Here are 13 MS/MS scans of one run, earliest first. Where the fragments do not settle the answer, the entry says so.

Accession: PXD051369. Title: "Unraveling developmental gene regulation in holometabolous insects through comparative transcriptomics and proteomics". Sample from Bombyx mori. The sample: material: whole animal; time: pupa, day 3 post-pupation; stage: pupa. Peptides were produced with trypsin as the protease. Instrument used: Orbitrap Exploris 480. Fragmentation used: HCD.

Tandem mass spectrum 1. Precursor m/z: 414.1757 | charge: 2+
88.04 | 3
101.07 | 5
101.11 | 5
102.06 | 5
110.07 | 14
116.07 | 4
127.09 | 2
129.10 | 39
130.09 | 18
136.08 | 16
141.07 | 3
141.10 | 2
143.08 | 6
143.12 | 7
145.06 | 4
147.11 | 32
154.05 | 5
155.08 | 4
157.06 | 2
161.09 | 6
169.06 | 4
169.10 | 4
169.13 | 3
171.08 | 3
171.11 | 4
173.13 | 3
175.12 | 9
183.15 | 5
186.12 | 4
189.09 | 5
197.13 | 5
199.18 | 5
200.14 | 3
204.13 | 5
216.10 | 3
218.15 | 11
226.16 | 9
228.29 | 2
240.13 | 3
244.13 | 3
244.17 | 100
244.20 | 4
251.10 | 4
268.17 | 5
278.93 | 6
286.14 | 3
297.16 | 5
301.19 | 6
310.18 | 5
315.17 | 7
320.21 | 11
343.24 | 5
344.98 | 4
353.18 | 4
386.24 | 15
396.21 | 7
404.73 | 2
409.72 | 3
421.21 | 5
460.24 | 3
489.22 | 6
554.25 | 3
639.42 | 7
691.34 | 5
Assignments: -
Ranking: unknown

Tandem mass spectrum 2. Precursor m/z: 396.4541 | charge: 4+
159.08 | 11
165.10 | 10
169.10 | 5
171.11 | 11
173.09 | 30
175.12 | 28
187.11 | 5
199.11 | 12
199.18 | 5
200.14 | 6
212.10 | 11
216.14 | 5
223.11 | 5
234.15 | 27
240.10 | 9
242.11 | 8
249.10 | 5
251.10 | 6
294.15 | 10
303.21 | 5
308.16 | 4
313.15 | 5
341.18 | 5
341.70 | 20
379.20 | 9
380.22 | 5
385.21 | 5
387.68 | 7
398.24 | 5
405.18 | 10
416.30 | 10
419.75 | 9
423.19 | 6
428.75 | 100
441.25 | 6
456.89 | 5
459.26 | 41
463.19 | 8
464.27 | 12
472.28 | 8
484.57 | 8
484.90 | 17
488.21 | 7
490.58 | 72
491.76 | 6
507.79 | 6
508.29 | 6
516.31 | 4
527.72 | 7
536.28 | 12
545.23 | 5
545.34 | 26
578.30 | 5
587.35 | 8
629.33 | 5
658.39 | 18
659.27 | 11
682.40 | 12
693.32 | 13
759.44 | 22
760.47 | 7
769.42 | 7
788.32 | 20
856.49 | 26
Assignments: y1 +R at 175.12, y2 +K at 303.21, y3 +I at 416.30, y4 +E at 545.34, y5 +H at 682.40, y5++ at 341.70, y8++ +GNE at 491.76, y11+++ +RDD at 456.89, y12+++ +T at 490.58, y3-NH3++ at 200.14, internal-TRDD at 488.21, internal-HEIK at 508.29
Ranking:
1. ITRDDGNEHEIKR (high)
Mods: none
Share of listed intensity explained: 25%
Source protein: cAMP-dependent protein kinase type II regulatory subunit (100126870, A8WFD8)
Apparently also in the isolation window: TASAPTAKPGSAK, charge 3, m/z 396.22; its peaks: b2 at 173.09, y5 at 459.26, y6 at 587.35, y8 at 759.44, y9 at 856.49

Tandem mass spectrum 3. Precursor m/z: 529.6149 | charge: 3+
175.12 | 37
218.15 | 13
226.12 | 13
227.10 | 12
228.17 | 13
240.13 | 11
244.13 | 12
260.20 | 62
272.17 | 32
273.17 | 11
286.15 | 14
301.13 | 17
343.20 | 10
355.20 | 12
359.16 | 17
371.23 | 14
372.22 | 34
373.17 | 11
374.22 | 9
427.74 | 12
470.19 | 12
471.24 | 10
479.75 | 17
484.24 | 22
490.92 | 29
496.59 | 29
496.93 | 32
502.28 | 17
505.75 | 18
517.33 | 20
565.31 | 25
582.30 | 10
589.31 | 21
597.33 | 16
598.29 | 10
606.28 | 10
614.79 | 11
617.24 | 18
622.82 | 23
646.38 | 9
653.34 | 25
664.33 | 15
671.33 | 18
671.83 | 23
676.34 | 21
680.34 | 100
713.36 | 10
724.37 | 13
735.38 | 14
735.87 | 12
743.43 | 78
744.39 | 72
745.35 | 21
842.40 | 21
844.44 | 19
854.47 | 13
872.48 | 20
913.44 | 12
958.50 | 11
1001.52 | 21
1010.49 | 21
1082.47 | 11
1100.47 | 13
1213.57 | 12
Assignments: -
Ranking: no confident match

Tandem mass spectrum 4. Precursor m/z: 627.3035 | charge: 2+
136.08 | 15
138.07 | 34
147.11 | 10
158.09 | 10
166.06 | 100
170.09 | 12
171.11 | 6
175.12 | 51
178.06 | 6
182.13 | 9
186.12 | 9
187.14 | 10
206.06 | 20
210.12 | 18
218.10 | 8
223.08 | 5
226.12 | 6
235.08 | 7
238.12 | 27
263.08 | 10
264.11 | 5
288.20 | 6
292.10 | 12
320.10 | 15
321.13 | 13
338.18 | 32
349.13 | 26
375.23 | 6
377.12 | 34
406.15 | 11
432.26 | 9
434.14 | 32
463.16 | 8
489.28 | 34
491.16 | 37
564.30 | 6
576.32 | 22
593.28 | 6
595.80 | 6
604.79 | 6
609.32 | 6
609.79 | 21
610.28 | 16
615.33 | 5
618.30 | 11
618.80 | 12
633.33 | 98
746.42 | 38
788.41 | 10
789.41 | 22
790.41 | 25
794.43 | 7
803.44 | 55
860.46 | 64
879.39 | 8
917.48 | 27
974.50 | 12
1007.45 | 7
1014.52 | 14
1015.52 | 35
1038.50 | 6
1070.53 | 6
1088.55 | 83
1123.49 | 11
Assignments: -
Ranking: unassigned

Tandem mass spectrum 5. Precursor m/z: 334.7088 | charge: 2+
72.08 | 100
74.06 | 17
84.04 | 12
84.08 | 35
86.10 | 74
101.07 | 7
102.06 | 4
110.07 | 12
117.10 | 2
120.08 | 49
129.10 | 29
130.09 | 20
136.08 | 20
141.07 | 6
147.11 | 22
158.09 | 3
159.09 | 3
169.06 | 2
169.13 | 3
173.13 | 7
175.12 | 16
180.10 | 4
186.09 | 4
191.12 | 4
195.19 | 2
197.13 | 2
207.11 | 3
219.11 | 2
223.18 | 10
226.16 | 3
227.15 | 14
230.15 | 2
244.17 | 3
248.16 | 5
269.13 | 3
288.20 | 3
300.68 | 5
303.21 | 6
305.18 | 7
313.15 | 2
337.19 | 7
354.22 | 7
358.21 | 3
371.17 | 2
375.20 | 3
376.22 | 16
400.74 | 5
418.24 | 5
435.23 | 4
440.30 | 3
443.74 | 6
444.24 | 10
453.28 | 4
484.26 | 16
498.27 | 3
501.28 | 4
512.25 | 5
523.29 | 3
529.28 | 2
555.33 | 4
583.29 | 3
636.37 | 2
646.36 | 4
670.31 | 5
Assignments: -
Ranking: unknown

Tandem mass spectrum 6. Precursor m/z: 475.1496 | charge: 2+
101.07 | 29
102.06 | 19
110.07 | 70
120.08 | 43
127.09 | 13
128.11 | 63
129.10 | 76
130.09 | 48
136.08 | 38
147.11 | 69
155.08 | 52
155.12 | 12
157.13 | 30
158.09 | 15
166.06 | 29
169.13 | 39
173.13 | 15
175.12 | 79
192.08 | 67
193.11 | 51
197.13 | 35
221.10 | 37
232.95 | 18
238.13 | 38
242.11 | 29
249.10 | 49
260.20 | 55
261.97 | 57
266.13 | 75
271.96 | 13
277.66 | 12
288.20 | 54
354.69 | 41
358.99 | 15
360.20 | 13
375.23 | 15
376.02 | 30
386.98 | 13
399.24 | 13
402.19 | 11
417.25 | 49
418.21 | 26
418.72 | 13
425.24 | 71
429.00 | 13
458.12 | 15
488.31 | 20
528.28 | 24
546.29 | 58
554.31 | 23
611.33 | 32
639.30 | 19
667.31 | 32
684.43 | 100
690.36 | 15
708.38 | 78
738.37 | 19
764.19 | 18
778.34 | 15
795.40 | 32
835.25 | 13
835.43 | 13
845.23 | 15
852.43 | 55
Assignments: -
Ranking: unknown

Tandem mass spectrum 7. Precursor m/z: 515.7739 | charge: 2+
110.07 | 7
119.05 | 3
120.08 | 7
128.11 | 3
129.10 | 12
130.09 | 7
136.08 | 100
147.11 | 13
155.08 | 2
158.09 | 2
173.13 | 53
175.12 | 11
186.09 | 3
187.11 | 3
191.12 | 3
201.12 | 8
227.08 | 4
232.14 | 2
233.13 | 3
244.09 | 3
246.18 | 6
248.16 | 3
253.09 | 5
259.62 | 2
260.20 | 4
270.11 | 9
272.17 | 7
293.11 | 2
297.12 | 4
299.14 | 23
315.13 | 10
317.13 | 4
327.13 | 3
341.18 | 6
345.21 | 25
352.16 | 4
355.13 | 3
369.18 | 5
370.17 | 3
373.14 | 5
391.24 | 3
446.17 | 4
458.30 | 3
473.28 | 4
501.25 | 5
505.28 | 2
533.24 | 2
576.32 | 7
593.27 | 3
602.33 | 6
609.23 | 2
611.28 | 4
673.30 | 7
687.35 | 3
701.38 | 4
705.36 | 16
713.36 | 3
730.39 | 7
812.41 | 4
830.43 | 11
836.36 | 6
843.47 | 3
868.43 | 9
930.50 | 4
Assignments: y1 +K at 147.11, y2 +T at 248.16, y3 +P at 345.21, y4 +L at 458.30, y6 +NE at 701.38, y7 +E at 830.43, b2 +SI at 201.12, y1-H2O at 129.10, y1-NH3 at 130.09, y7-H2O at 812.41, a2 at 173.13, internal-ENE-H2O at 355.13, internal-ENE at 373.14
Ranking:
1. SIENELPTK (fairly high)
Mods: none
Share of listed intensity explained: 30%
Apparently also in the isolation window: HDVTTGPYGDYYR, charge 3, m/z 515.23; its peaks: y1 at 175.12, b2 at 253.09, b3 at 352.16, y3 at 501.25, b6 at 611.28, y5 at 673.30, y6 at 836.36

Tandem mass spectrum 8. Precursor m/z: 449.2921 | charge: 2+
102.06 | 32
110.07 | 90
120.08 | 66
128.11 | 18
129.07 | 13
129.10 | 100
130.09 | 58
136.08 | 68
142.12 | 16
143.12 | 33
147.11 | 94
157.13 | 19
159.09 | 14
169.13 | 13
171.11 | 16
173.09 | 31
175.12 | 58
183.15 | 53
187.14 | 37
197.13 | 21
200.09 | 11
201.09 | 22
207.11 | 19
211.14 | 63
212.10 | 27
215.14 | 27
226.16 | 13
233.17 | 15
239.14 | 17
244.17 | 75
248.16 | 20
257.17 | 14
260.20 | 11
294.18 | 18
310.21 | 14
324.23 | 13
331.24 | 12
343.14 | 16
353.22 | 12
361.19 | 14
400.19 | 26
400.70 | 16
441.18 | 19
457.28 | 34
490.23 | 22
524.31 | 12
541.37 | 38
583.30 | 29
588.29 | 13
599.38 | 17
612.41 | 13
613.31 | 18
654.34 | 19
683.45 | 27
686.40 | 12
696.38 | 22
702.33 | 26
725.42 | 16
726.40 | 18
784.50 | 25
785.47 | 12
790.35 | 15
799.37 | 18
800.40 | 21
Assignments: y1 +K at 147.11, y3 +IA at 331.24, y5 +PL at 541.37, y6 +A at 612.41, y7 +A at 683.45, y8 +T at 784.50, b2 +IT at 215.14, y1-H2O at 129.10, y1-NH3 at 130.09, b2-H2O at 197.13, a2 at 187.14
Ranking:
1. ITAAPLIAK (fairly high)
Mods: none
Share of listed intensity explained: 26%

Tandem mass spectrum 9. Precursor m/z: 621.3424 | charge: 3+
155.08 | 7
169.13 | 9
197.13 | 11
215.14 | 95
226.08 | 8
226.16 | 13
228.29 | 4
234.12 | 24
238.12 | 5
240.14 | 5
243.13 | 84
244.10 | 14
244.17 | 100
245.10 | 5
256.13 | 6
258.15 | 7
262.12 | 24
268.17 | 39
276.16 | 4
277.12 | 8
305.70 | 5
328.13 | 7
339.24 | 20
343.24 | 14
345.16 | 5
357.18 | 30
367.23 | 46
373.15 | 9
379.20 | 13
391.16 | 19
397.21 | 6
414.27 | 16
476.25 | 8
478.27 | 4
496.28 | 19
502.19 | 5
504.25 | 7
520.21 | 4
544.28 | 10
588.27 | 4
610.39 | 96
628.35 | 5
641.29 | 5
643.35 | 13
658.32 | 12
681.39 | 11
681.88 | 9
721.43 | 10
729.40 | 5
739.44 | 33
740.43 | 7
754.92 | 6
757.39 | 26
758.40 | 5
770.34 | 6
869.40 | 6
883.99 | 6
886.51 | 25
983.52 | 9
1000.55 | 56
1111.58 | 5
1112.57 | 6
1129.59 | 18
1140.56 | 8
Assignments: -
Ranking: no reliable match
Part of the spectrum fits: IENFEPVAVPK, charge 2, m/z 621.84; its peaks: b2 at 243.13, y2 at 244.17, y3 at 343.24, b3 at 357.18, y4 at 414.27, y6 at 610.39, y7 at 739.44, y8 at 886.51, y9 at 1000.55, y10 at 1129.59

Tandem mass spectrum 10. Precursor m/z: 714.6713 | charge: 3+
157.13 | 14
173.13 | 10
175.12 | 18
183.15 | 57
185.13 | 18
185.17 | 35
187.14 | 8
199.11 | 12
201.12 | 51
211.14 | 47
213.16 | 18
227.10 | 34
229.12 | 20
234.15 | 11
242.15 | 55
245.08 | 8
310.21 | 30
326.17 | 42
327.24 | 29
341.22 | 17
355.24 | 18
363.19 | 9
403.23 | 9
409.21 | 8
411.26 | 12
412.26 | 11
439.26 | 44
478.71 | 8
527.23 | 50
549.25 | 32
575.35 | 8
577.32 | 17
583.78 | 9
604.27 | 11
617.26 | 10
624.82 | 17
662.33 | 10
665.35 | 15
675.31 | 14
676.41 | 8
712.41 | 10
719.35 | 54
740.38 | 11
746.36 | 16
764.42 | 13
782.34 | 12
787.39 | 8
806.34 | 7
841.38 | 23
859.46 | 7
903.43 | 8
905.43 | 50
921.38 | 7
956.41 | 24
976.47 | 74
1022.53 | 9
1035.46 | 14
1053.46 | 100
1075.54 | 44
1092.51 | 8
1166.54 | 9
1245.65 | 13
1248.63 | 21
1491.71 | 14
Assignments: y2 +SK at 234.15, y3 +E at 363.19, y5 +TI at 577.32, y10 at 1092.51, b2 +DI at 229.12, b6 at 740.38, b7 +Y at 903.43, a2 at 201.12
Ranking:
1. DIVQHFYFGDDEVTIESK (fairly high)
Mods: none
Share of listed intensity explained: 10%
Source protein: Carboxylic ester hydrolase (100169705, B3GEF6)
Apparently also in the isolation window: LAGLVAWGIGC[+57.0215]GQK, charge 2, m/z 715.39; its peaks: b2 at 185.13, b3 at 242.15, b4 at 355.24, y5 at 549.25, y6 at 662.33, y7 at 719.35, y8 at 905.43, y9 at 976.47, y10 at 1075.54, y12 at 1245.65

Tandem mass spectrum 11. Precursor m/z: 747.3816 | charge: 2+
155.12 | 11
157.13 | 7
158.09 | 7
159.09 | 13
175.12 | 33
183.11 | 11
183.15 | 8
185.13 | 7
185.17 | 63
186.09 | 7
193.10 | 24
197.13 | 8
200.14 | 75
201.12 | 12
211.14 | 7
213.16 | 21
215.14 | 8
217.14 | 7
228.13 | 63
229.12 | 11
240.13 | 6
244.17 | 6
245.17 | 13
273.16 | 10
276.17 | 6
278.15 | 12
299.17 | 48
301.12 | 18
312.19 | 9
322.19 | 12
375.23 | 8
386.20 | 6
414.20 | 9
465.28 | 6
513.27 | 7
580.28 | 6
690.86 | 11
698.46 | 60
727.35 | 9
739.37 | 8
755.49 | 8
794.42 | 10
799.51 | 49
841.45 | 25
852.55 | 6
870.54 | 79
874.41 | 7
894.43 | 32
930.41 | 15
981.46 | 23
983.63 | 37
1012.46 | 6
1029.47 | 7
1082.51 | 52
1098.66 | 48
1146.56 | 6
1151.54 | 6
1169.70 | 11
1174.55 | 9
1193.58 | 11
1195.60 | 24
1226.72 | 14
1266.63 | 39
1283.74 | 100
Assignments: y1 +R at 175.12, y6 at 894.43, y7 +S at 981.46, y8 +T at 1082.51, y9 +I at 1195.60, y10 +A at 1266.63, b2 +NI at 228.13, b3 +A at 299.17, y1-NH3 at 158.09, a2 at 200.14, W immonium at 159.09
Ranking:
1. NIAITSPYLWC[+57.0215]R (fairly high)
Mods: carbamidomethylation on C11
Share of listed intensity explained: 32%
Source protein: Luciferin 4-monooxygenase (A0A8R2HPJ2)

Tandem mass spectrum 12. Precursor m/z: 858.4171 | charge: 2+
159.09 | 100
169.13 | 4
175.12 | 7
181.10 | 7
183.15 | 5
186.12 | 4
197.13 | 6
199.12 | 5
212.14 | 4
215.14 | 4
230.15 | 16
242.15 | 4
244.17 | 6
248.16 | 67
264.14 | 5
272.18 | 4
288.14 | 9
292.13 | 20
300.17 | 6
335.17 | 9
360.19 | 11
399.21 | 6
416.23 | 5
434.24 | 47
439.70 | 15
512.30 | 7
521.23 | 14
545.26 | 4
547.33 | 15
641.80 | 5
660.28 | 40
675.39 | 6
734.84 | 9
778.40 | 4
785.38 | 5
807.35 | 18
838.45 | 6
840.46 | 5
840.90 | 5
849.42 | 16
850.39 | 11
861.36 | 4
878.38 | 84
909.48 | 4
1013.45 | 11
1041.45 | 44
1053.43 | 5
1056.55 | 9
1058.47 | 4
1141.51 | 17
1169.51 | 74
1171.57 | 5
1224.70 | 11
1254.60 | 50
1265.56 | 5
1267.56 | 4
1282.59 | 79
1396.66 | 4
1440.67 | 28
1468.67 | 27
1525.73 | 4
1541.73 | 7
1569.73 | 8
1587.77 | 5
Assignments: -
Ranking: unassigned

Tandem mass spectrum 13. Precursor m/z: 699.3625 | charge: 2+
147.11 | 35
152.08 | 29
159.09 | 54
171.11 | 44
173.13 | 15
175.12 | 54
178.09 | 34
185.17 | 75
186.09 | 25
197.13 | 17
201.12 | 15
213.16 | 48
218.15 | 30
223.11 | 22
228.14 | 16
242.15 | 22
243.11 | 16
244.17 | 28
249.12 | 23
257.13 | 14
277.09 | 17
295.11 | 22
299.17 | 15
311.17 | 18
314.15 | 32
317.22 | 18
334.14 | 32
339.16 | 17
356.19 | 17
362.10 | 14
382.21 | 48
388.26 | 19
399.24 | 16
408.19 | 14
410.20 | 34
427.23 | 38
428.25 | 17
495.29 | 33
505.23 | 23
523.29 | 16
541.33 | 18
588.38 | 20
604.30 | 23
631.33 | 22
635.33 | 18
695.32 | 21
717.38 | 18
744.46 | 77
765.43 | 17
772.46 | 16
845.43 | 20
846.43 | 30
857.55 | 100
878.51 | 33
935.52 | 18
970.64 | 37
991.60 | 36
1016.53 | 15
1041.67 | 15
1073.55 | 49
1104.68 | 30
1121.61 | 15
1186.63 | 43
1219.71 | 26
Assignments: y1 +K at 147.11, y7 at 772.46, y8 +Y at 935.52, y9 +W at 1121.61, a2 at 249.12, W immonium at 159.09
Ranking:
1. FEWYINGVELK (low)
Apparently also in the isolation window: LGANAILGVSLAVAK, charge 2, m/z 698.93; its peaks: b2 at 171.11, y2 at 218.15, b3 at 242.15, y3 at 317.22, b4 at 356.19, y4 at 388.26, b5 at 427.23, y8 at 744.46, y9 at 857.55, y10 at 970.64, y11 at 1041.67